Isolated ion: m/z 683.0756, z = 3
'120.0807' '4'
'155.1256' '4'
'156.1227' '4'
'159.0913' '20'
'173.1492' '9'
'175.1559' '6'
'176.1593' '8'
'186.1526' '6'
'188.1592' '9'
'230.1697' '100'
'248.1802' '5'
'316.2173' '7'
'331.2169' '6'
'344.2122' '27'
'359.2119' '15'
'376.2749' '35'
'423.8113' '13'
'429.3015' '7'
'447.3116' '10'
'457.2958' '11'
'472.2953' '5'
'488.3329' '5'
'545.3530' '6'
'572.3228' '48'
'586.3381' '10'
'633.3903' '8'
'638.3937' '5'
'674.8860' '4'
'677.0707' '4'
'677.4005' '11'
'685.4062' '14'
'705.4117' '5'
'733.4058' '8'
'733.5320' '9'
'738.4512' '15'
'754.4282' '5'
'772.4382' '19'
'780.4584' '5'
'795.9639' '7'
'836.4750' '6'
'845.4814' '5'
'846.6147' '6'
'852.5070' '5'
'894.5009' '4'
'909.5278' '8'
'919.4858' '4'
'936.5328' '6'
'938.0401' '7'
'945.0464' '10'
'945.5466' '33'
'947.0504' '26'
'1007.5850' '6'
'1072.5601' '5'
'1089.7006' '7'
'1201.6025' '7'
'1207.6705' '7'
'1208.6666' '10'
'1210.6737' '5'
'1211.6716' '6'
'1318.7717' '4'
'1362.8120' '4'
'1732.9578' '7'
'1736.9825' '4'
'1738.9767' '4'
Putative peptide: (tmt)-NLDLSWNELK(tmt)K(tmt)
Confidence in the match: 99%
Precursor mass error: -1.6 ppm; Share of listed intensity explained: 59%; Backbone bonds with an ion: 10 of 10; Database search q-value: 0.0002; From protein: Nuclear pore complex protein Nup160 (Nup160, Q9Z0W3); Residues: 452-462; Protein's organism: Mus musculus; Residues the ladder does not order: none
Annotated peaks: immonium W = 159.09; intact tag = 230.17; a1 = 316.22; b1 = 344.21; y1 = 376.27; y3^2 = 423.81; a2 = 429.30; b2 = 457.30; y4^2 = 488.33; y5^2 = 545.35; b3 = 572.32; y6^2 = 638.39; prec-18^3 = 677.07; prec-17^3 = 677.40; b4 = 685.41; y2 = 733.53; y8^2 = 738.45; b5-18 = 754.43; b5 = 772.44; y9^2 = 795.96; b10^2 = 836.48; y3 = 846.61; y10^2 = 852.51; b7 = 1072.56; y5 = 1089.70; b8 = 1201.60; y7 = 1362.81
Looks chimeric with: (tmt)-ELNFWAK(tmt) (2+, m/z 683.40): y2 = 447.31; b2 = 472.30; b3 = 586.34; y3 = 633.39; b4 = 733.41; y4 = 780.46; y5 = 894.50; b5 = 919.49; y6 = 1007.59

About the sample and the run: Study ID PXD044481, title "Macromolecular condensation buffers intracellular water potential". This sample is of Mus musculus origin. Proteins were digested with trypsin. These are HCD spectra acquired on Q Exactive.